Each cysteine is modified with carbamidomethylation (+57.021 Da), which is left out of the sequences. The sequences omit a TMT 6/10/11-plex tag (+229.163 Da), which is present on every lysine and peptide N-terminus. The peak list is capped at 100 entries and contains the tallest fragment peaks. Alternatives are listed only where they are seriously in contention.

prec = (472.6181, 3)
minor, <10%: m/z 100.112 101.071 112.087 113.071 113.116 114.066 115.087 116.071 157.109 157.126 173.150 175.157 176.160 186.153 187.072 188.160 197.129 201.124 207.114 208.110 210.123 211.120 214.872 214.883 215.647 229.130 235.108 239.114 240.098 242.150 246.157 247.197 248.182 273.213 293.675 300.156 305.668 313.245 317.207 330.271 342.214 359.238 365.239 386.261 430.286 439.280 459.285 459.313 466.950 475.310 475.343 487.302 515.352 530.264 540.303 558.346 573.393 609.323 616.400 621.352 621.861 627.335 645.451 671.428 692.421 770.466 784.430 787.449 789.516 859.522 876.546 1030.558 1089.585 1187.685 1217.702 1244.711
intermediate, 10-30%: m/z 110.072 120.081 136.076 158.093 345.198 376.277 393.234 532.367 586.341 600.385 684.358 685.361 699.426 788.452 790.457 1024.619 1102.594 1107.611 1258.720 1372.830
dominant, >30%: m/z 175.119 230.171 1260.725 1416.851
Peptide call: YFSGVTKR (prob. 99%)
Molecular formula: C60[13C]8H108N14[15N]2O16; Monoisotopic mass: 1414.8338 Da; Error: -1.0 ppm; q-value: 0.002; From protein: tRNA (guanine(10)-N(2))-methyltransferase TRMT11 (TRMT11, Q7Z4G4); Position in protein: 446-453; Measured neutral mass: 1414.832 Da; Residues whose order the peaks leave open: V5-K7
Assignments: 175.12 [y1], 789.52 [y5], 876.55 [y6], 393.23 [b1], 540.30 [b2], 627.34 [b3], 684.36 [b4], 157.11 [y1-18], 158.09 [y1-17], 515.35 [y2-17], 616.40 [y3-17], 386.26 [y5-18^2+], 859.52 [y6-17], 609.32 [b3-18], 365.24 [a1], 112.09 [imm(R-17)], 120.08 [imm(F)], 136.08 [imm(Y)], 230.17 [cleaved tag]

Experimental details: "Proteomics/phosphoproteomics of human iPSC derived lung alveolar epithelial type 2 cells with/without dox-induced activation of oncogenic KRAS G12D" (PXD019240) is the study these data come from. This sample is of Homo sapiens origin. Experimental condition: strain: iPSC line with NKX2-1 GFP and SFTPC tdTomato reporters; material: iPSC-derived alveolar epithelial type 2 cells; genotype: doxycycline-inducible KRAS G12D in AAVS1; extract: whole proteome; tmt mix: doxycycline vs vehicle. Proteins were proteolysed with trypsin. Mass spectrometer used: Q Exactive HF-X. Note that fragments of known charge are reported as if singly charged.